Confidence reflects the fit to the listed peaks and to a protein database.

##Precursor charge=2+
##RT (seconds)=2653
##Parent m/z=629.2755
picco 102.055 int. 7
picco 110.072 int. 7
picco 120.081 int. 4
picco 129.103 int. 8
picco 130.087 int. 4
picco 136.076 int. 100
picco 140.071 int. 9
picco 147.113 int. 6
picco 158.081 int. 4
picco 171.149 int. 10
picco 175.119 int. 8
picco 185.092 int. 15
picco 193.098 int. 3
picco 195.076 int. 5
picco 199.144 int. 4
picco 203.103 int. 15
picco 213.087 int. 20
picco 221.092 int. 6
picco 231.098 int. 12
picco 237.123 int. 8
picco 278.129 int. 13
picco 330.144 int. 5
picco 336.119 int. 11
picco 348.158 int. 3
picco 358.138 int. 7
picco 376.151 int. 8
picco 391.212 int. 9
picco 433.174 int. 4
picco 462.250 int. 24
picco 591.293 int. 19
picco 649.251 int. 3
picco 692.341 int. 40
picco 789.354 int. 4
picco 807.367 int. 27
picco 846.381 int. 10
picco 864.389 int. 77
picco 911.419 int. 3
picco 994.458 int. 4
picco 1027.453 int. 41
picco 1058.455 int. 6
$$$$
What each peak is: 102.055 (a1), 136.076 (imm Y), 175.119 (y1), 193.098 (internal YG-CO), 203.103 (a2), 213.087 (b2-H2O), 221.092 (internal YG), 231.098 (b2), 278.129 (y2), 336.119 (internal YGD), 376.151 (b3-H2O), 391.212 (y3), 433.174 (b4-H2O), 462.250 (y4), 591.293 (y5), 649.251 (b6-H2O), 692.341 (y6), 789.354 (y7-H2O), 807.367 (y7), 846.381 (y8-H2O), 864.389 (y8), 1027.453 (y9)
Proposed peptide: ETYGDTEAICR
Conf.: 99%
Mods: none
Calculated monoisotopic mass: 1256.5343 Da
Matched intensity: 81%
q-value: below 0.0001
Observed mass: 1256.536 Da
Residues whose order the peaks leave open: E1-T2

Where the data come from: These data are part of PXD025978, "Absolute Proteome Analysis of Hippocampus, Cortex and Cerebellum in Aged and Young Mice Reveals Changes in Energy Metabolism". This sample is of Mus musculus origin. Sample conditions: strain: C57BL/10J; extract: SDS lysate, MED FASP LysC and trypsin digest. Proteolytic enzyme: trypsin. Instrument and fragmentation method: Q Exactive HF, HCD.